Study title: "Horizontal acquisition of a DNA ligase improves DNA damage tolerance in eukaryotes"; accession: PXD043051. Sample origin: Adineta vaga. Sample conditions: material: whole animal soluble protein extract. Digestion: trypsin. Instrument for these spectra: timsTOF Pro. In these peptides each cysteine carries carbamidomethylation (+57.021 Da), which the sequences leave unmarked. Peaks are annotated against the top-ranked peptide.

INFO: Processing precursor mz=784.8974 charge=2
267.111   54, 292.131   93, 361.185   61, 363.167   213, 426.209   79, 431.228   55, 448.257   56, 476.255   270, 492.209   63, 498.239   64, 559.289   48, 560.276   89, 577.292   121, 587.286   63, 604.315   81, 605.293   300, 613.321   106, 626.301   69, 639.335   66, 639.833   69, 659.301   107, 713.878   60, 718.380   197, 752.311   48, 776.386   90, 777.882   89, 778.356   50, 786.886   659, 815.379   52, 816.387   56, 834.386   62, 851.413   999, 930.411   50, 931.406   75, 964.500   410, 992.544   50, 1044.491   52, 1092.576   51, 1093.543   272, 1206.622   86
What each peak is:
  361.185 y3+
  498.239 y4+
  626.301 y5+
  851.413 y7+
  426.209 y7++
  964.500 y8+
  1093.543 y9+
  1206.622 y10+
  639.335 y11++
  292.131 b3+
  363.167 b4+
  476.255 b5+
  605.293 b6+
  718.380 b7+
  834.386 y7-NH3+
  587.286 b6-H2O+
  448.257 a5+
  776.386 p-NH3++
  639.833 y11++ isotope
Peptide candidates:
- SGFALELPQQHADR, 99%
Mods: none | Formula: C68H105N21O22 | Calculated monoisotopic mass: 1567.7743 Da | Precursor mass error: +3.8 ppm | Share of listed intensity explained: 64% | Backbone bonds with an ion: 8 of 13 | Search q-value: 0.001 | Observed mass: 1567.780 Da | Peptide ends: one end was not made by the enzyme | Order not shown by the fragments: S1-F3, P8-Q9, A12-R14